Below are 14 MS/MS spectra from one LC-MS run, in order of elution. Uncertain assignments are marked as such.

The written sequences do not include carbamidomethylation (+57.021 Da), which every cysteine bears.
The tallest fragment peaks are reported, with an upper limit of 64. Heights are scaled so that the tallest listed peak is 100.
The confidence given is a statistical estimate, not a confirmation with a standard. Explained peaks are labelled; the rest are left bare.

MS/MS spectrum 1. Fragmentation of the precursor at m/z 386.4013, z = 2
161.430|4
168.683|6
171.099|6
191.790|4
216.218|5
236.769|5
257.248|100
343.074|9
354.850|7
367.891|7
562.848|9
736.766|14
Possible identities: unidentified

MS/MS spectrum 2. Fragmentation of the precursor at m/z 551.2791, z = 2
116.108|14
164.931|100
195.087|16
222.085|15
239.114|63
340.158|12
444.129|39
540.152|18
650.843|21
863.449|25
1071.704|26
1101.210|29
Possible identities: unknown

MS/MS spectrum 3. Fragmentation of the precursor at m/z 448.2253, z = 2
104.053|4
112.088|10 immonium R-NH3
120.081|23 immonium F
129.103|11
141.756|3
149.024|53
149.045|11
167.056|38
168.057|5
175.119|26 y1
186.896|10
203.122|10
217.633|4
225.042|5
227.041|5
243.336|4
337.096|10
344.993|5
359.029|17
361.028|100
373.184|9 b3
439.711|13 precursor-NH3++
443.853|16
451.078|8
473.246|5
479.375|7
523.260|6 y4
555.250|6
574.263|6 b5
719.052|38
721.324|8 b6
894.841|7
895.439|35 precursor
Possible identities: {"RTDSNFR": "tentative"}

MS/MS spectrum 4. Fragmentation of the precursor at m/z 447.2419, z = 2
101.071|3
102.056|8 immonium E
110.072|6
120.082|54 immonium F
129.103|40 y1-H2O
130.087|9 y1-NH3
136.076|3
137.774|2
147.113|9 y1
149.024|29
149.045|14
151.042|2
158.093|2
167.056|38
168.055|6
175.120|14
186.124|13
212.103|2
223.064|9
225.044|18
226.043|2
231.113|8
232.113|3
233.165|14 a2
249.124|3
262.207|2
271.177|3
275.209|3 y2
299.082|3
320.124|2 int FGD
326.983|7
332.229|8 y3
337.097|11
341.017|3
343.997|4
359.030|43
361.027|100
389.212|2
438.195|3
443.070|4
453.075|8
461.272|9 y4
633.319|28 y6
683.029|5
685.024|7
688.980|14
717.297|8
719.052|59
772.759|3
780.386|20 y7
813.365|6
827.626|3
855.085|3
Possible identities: {"IFGDEGKK": "fairly confident"}
Calculated monoisotopic mass: 892.4654 Da
Precursor mass error: +4.3 ppm
Intensity explained: 30%
Protein: Phosphoribosylamine--glycine ligase (purD, A0A0B7GZP3)

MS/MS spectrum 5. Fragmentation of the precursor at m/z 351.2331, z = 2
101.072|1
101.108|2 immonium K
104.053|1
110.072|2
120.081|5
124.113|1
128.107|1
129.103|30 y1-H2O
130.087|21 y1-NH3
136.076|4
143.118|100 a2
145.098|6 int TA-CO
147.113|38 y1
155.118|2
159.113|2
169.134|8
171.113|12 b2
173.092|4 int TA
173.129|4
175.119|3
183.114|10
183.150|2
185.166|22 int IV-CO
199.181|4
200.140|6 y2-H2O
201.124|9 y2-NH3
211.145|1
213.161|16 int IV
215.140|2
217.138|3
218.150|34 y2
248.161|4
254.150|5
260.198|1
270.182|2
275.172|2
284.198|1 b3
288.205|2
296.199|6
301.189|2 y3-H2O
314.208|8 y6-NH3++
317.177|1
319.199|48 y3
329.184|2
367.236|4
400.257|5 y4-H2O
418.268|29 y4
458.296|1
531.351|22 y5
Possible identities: {"GLIVTAK": "fairly confident"}
Calculated monoisotopic mass: 700.4483 Da
Precursor mass error: +4.7 ppm
Intensity explained: 83%

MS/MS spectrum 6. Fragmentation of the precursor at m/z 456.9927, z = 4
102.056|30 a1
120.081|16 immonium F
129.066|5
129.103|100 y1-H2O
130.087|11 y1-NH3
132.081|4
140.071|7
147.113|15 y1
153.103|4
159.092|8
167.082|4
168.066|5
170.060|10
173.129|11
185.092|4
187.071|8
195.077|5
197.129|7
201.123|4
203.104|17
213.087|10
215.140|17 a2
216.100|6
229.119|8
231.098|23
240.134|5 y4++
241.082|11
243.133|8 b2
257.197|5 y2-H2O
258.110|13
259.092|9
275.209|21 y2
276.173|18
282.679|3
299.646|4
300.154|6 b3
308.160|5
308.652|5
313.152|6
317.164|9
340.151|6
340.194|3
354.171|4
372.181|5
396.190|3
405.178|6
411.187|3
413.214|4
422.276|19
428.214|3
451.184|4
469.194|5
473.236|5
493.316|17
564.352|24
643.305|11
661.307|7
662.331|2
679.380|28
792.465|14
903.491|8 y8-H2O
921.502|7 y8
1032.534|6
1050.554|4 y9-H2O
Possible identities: {"EIGADSLAFISLEGM(+15.99)KK": "leaning"}

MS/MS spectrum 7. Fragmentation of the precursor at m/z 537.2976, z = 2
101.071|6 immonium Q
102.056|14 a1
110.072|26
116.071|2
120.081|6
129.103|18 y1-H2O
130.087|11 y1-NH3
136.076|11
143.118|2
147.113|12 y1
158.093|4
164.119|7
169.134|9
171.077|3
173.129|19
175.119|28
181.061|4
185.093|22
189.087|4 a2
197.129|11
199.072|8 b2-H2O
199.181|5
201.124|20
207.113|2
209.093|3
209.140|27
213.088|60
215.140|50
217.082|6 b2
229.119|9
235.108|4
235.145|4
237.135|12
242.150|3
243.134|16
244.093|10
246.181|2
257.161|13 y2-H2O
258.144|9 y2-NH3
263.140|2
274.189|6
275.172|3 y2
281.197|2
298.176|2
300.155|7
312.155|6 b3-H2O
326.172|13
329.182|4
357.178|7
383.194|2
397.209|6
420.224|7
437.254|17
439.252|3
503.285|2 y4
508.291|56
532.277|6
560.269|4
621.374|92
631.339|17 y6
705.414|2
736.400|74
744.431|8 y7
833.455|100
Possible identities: {"ESLLGADLQK": "fairly confident"}
Calculated monoisotopic mass: 1072.5764 Da
Precursor mass error: +3.9 ppm
Intensity explained: 15%
Protein: 4-hydroxy-3-methylbut-2-en-1-yl diphosphate synthase (flavodoxin) (ispG, A0A0B7GXU9)
Probably mixed in: IEPDIAYVR (2+, m/z 538.29): 175.119: y1, 243.134: b2, 274.189: y2, 437.254: y3, 508.291: y4, 621.374: y5, 736.400: y6, 833.455: y7

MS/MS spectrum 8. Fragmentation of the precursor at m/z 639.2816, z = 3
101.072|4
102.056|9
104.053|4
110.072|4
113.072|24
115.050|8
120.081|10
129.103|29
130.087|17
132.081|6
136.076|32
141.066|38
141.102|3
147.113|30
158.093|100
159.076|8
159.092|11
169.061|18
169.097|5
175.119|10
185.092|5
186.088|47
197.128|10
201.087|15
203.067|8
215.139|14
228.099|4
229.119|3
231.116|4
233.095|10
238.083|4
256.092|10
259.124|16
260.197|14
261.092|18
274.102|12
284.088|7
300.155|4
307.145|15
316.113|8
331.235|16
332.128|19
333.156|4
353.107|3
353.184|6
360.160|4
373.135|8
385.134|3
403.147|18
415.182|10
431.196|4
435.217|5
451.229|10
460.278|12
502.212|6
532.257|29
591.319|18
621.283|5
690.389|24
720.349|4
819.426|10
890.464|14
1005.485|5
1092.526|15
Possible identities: no confident match
A peptide near this m/z would explain some peaks: NASDAEVMEALK (2+, m/z 639.31): 147.113: y1, 186.088: b2, 260.197: y2, 331.235: y3, 460.278: y4, 591.319: y5, 690.389: y6, 819.426: y7, 890.464: y8, 1092.526: y10

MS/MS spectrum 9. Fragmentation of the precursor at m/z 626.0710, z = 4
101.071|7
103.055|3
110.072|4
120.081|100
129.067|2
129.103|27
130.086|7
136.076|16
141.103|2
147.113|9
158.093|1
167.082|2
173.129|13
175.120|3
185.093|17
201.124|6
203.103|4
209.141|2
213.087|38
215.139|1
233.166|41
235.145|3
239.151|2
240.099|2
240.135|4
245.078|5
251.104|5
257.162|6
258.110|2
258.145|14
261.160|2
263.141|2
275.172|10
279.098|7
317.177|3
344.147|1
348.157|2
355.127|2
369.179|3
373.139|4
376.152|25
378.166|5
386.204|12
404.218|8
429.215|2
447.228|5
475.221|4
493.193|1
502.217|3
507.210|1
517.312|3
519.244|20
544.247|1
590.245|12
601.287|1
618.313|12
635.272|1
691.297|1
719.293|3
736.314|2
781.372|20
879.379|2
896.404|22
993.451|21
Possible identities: no reliable match

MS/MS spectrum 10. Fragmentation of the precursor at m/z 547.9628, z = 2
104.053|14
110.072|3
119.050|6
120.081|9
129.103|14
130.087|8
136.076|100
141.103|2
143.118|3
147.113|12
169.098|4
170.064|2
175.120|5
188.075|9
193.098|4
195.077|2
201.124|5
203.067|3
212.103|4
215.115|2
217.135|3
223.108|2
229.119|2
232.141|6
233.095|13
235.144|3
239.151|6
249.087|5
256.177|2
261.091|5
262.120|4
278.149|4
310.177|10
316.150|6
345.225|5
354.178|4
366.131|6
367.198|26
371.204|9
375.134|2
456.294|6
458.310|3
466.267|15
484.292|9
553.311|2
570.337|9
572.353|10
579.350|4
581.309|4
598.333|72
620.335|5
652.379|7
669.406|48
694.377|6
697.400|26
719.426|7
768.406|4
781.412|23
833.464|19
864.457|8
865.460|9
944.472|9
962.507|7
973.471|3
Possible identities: no peptide assigned
A peptide near this m/z would explain some peaks: VRDLNVYSDIVGYK (3+, m/z 547.63): 147.113: y1, 256.177: b2, 310.177: y2, 367.198: y3, 371.204: b3, 466.267: y4, 484.292: b4, 579.350: y5, 598.333: b5, 694.377: y6, 697.400: b6, 781.412: y7, 944.472: y8

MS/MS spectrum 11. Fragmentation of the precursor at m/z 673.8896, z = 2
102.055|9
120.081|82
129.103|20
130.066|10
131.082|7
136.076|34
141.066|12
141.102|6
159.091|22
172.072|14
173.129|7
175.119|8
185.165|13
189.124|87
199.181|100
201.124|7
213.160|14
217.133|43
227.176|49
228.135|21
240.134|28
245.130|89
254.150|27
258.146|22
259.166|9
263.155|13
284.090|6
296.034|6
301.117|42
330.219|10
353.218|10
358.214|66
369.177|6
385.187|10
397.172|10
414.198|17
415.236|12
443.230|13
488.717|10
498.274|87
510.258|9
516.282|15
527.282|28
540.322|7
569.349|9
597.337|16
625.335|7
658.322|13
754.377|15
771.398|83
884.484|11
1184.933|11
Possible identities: no confident match

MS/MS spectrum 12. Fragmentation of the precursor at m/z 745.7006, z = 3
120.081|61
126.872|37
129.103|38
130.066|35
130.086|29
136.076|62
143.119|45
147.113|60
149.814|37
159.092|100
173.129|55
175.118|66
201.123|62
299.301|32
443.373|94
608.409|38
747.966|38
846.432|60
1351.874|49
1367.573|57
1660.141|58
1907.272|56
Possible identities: no peptide assigned

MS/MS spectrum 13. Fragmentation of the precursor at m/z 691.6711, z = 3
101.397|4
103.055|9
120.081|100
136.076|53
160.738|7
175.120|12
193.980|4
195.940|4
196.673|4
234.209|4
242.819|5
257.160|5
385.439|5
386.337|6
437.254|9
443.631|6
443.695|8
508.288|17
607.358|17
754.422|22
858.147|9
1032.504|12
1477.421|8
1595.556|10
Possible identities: none found

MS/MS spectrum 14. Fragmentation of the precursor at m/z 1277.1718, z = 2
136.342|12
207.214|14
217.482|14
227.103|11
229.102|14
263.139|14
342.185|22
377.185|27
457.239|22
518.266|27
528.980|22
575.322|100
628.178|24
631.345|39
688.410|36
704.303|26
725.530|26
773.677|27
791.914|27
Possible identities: unidentified

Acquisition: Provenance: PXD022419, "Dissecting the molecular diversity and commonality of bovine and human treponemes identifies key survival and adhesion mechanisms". The sample: material: cell pellet. Digestion protease: trypsin. Acquisition instrument: Q Exactive.